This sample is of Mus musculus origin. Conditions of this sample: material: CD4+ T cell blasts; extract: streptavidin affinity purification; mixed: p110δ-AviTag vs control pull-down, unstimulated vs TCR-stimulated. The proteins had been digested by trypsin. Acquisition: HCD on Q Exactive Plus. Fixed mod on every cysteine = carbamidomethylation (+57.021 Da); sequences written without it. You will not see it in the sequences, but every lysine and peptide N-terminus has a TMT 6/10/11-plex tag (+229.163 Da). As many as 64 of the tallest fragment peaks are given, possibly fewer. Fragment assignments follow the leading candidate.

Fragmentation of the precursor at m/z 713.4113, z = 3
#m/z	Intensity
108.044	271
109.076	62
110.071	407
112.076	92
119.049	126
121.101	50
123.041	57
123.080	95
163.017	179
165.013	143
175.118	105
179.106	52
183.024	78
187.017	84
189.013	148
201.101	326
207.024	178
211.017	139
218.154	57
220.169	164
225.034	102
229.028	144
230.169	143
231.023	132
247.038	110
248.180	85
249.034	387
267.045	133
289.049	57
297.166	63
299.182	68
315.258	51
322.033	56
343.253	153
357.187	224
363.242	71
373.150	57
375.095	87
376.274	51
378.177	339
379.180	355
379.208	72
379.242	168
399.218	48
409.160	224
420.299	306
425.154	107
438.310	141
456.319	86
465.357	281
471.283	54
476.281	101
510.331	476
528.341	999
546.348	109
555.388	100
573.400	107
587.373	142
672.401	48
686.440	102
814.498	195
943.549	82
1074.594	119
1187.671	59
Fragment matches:
175.118 y1 +R
672.401 y6
943.549 y9 +SLA
1074.594 y10 +M
1187.671 y11 +L
343.253 b1 +I
587.373 b3 +PF
686.440 b4 +V
814.498 b5 +Q
476.281 b6²⁺ +H
315.258 a1
110.071 Imm-H
230.169 whole tag
Top candidate: IPFVQHLMSLAVVEAVR (prob. 99%)
Elemental formula: C96[13C]4H165N24[15N]O24S
Theoretical neutral mass: 2137.2285 Da
Share of listed intensity explained: 17%
Cleavages seen: 9 of 16
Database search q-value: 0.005
Source protein: Biotin--protein ligase (Hlcs, Q920N2)
Measured neutral mass: 2137.212 Da
Order not fixed by the main ion series: P2-F3, S9-A11, V12-V16